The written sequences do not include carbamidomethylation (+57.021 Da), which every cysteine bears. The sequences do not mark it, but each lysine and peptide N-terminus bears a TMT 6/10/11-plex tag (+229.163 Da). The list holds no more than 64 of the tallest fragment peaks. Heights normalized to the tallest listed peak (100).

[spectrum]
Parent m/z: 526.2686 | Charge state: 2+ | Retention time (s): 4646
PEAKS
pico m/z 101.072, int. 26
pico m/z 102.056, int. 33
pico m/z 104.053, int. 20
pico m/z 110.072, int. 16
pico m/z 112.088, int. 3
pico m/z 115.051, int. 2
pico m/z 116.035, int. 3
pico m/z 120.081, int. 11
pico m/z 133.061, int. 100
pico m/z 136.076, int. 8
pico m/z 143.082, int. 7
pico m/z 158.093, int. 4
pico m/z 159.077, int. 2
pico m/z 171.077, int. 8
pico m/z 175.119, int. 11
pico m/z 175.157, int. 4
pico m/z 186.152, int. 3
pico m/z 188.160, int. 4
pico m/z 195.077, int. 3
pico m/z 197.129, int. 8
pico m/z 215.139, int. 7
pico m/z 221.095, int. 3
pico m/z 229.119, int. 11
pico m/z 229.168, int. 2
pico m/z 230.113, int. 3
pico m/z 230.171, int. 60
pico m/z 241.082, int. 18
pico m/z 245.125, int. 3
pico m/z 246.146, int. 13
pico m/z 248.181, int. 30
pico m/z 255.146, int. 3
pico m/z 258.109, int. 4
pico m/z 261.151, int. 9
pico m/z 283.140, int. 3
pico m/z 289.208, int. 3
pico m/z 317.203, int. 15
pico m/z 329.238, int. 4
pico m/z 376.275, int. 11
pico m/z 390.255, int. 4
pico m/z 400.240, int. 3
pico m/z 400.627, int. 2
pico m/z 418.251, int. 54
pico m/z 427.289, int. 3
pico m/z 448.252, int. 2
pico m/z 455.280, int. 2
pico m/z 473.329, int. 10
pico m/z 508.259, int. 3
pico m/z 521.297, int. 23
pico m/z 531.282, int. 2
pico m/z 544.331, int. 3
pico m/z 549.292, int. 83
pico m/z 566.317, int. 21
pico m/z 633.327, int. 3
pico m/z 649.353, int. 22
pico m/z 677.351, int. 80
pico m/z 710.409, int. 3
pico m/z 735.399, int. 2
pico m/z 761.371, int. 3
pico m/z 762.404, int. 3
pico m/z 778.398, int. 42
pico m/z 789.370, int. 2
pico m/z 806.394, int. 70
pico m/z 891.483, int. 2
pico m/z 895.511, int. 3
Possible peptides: {"STMQELN": "99%"}
Modified residues: only the fixed ones
Chemical formula: C40[13C]4H75N10[15N]O16S
Mass error: +0.8 ppm
Matched intensity: 73%
Backbone bonds with an ion: 6 of 6
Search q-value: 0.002
Species: Homo sapiens
Specificity: one end was not made by the enzyme
Fragment annotation:
- 133.061: y1+
- 246.146: y2+
- 317.203: b1+
- 418.251: b2+
- 549.292: b3+
- 677.351: b4+
- 806.394: b5+
- 115.051: y1-H2O+
- 116.035: y1-NH3+
- 229.119: y2-NH3+
- 400.240: b2-H2O+
- 531.282: b3-H2O+
- 789.370: b5-NH3+
- 289.208: a1+
- 390.255: a2+
- 521.297: a3+
- 649.353: a4+
- 778.398: a5+
- 230.113: int(QE-CO)
- 258.109: int(QE)
- 101.072: immonium Q
- 102.056: immonium E
- 104.053: immonium M
- 230.171: tag ion

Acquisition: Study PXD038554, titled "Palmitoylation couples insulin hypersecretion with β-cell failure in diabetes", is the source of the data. The sample analysed here came from Mus musculus. Sample details: material: pancreatic islets; extract: acyl-RAC palmitoylated protein enrichment. The protease used was trypsin. Measurements were performed with Q Exactive HF as the instrument.